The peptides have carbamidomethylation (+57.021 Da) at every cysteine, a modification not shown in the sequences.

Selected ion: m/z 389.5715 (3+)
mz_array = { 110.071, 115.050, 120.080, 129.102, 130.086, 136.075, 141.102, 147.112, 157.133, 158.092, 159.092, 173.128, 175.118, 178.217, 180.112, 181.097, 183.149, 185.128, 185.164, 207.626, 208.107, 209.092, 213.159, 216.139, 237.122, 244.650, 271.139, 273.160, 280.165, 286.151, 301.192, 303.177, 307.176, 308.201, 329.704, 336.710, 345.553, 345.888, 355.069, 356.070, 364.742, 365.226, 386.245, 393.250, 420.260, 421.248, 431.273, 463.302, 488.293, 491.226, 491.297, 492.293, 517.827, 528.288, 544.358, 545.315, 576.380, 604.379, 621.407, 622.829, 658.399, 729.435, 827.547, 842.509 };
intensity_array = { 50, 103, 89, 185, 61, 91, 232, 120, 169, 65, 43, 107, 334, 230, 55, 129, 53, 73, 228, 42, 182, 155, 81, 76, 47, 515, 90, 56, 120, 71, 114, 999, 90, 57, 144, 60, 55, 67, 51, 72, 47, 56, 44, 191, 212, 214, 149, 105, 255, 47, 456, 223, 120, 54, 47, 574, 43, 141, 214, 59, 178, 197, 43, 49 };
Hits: {"QPVLAIK(gg)GAR": 0.99}
Modifications: a diglycine remnant of ubiquitin on K7
Elemental formula: C51H91N17O14
Error: -0.4 ppm
Explained intensity: 51%
Bonds covered: 5 of 9
Source protein: Replication protein A 70 kDa DNA-binding subunit (RPA1, P27694)
Taxon: Homo sapiens
Measured neutral mass: 1165.693 Da
Order not shown by the fragments: Q1-L4, G8-A9
Peak annotations: 303.177 is y3, 545.315 is y4, 491.297 is b5-H2O, 175.118 is y1, 185.164 is VL-CO internal, 421.248 is b4-NH3, 420.260 is b4-H2O, 729.435 is y6, 208.107 is b2-H2O, 658.399 is y5, 157.133 is LA-CO internal, 209.092 is b2-NH3, 329.704 is y5++, 604.379 is b6-H2O, 307.176 is b3-H2O, 213.159 is VL internal, 185.128 is LA internal, 286.151 is y3-NH3, 158.092 is y1-NH3, 273.160 is y4++, 365.226 is y6++, 528.288 is y4-NH3

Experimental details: Sample source (organism): Homo sapiens. Conditions of this sample: strain: HEK293T; material: cells; extract: K-ε-GG ubiquitin remnant peptide enrichment. Digestion enzyme: trypsin. Acquired on Orbitrap Fusion Lumos with HCD.